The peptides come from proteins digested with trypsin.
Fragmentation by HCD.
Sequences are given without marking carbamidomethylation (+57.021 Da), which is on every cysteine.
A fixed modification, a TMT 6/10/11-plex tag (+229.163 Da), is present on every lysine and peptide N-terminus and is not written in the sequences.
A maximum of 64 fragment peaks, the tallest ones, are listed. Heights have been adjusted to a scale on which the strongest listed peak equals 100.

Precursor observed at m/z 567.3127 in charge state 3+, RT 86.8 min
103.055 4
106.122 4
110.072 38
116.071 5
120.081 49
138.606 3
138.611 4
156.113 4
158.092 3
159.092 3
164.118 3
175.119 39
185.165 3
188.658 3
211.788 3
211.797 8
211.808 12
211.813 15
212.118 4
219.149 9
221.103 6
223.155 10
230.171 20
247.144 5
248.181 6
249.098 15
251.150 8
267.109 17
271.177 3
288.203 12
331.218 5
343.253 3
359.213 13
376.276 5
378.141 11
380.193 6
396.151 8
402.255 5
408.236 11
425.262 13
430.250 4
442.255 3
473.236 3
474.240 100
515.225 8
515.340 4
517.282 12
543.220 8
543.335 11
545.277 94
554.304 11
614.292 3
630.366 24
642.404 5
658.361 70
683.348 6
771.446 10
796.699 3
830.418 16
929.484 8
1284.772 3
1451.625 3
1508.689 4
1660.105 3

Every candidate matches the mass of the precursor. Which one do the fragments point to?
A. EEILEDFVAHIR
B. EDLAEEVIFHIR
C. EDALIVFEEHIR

C: EDALIVFEEHIR. Match counts for b and y ions: 4 for A, 6 for B and 12 for C.

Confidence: 99%
Peaks accounted for: 175.119 -> y1, 288.203 -> y2, 425.262 -> y3, 554.304 -> y4, 683.348 -> y5, 830.418 -> y6, 929.484 -> y7, 359.213 -> b1, 474.240 -> b2, 545.277 -> b3, 658.361 -> b4, 771.446 -> b5, 158.092 -> y1-17, 271.177 -> y2-17, 408.236 -> y3-17, 331.218 -> a1, 517.282 -> a3, 630.366 -> a4, 219.149 -> VF-28 internal, 223.155 -> HI-28 internal, 247.144 -> VF internal, 249.098 -> EH-18 internal, 251.150 -> HI internal, 267.109 -> EH internal, 378.141 -> EEH-18 internal, 380.193 -> EHI internal, 396.151 -> EEH internal, 543.220 -> FEEH internal, 110.072 -> H immonium, 120.081 -> F immonium, 230.171 -> intact tag